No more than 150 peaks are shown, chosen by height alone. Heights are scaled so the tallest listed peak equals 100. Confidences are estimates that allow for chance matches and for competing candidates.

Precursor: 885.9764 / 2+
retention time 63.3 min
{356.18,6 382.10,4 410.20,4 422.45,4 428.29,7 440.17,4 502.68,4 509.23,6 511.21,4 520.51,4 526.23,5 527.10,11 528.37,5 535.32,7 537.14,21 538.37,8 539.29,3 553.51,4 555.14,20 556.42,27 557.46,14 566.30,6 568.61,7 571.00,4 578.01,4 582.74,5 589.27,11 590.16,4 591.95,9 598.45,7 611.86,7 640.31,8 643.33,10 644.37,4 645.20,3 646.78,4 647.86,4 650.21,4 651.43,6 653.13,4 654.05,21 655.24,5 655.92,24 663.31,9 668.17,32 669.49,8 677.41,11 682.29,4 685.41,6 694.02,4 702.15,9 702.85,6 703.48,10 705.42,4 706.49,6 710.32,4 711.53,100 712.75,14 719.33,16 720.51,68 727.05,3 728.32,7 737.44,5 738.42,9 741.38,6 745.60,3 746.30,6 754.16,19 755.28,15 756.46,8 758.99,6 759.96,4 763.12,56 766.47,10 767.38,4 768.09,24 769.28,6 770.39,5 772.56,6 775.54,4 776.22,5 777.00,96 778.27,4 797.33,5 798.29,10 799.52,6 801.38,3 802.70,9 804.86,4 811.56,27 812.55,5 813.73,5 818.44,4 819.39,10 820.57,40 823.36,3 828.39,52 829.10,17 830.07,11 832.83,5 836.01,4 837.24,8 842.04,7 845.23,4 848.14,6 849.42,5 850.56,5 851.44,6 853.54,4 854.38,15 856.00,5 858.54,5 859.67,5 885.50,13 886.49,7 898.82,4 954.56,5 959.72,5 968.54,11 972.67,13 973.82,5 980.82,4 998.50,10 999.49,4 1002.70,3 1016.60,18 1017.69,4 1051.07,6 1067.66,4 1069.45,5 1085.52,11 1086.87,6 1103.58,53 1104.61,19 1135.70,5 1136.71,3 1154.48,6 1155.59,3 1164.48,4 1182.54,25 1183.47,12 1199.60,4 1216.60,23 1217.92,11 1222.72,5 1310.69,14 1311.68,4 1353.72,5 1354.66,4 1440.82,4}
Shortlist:
1) DSQSHISGRTLKEISL, probable, 90%
Monoisotopic mass: 1769.9272 Da
Precursor mass error: +6.2 ppm
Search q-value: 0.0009
From protein: RNA cytidine acetyltransferase (nat10, P87115)
Location: 445-460
Neutral mass: 1769.938 Da
Peak labels: y5+ at 589.27, y9+ at 1016.60, y10+ at 1103.58, y11+ at 1216.60, y12+ at 1353.72, y12++ at 677.41, y13+ at 1440.82, y15++ at 828.39, b5+ at 555.14, b6+ at 668.17, b7+ at 755.28, b9+ at 968.54, b10+ at 1069.45, b11+ at 1182.54, b11++ at 591.95, b12+ at 1310.69, b12++ at 655.92, b13++ at 720.51, b14++ at 777.00, b15++ at 820.57, y6-NH3+ at 685.41, y9-H2O+ at 998.50, y11-NH3+ at 1199.60, b5-H2O+ at 537.14, b6-H2O+ at 650.21, b11-H2O+ at 1164.48, a5+ at 527.10, a6+ at 640.31, y5+ isotope at 590.16, b7+ isotope at 756.46, y9+ isotope at 1017.69, y10+ isotope at 1104.61, b11+ isotope at 1183.47, b12+ isotope at 1311.68, y12+ isotope at 1354.66

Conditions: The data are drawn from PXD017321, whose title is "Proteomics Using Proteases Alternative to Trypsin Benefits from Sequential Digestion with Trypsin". Species sampled: Schizosaccharomyces pombe OY26. Conditions of this sample: strain: oy26; material: whole cell lysate; extract: in-gel digest with AspN. Enzyme used for proteolysis: Asp-N. The mass spectrometer used was LTQ Orbitrap Elite, with CID as the fragmentation method. MS2 resolution: low (0.5 m/z tolerance).